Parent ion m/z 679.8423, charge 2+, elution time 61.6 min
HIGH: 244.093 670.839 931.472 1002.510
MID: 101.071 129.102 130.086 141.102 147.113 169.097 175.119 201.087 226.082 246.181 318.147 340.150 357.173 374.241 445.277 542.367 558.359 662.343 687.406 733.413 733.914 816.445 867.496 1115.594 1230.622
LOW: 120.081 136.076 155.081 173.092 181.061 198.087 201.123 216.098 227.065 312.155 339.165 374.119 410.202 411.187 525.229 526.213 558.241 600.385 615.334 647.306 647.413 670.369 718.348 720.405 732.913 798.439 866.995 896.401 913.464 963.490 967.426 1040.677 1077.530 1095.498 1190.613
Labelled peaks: a1 = 101.071, y1-H2O = 129.102, y1-NH3 = 130.086, y1 = 147.113, a2 = 216.098, b2-H2O = 226.082, b2-NH3 = 227.065, b2 = 244.093, y2 = 246.181, b3-H2O = 339.165, b3-NH3 = 340.150, b3 = 357.173, internal DEE = 374.119, y3 = 374.241, b4-H2O = 410.202, b4-NH3 = 411.187, y4 = 445.277, b5-H2O = 525.229, b5-NH3 = 526.213, y5 = 558.359, precursor-H2O^2 = 670.839, y6 = 687.406, y7-H2O = 798.439, y7 = 816.445, b8-H2O = 896.401, y8-H2O = 913.464, y8 = 931.472, y9 = 1002.510, b10-H2O = 1095.498, y10 = 1115.594, y11 = 1230.622
Shortlist:
1. QDLADEELAQVK 99%
Modified residues: none; Molecular formula: C57H95N15O23; Backbone bonds with an ion: 11 of 11; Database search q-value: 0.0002; Protein match: GatB/YqeY domain-containing protein (DW712_08140, A0A3E4KP73); Location: 75-86; Organism: Bacteroides intestinalis; Neutral mass: 1357.670 Da; Order not fixed by the main ion series: none

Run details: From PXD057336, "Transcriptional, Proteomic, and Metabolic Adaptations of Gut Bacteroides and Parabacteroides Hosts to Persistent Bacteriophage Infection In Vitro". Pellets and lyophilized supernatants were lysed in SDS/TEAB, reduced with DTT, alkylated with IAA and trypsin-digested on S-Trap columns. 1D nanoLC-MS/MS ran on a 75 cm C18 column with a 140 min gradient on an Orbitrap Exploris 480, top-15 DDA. enzyme=trypsin. The fragmentation method was HCD, and the measurements were made on Orbitrap Exploris 480.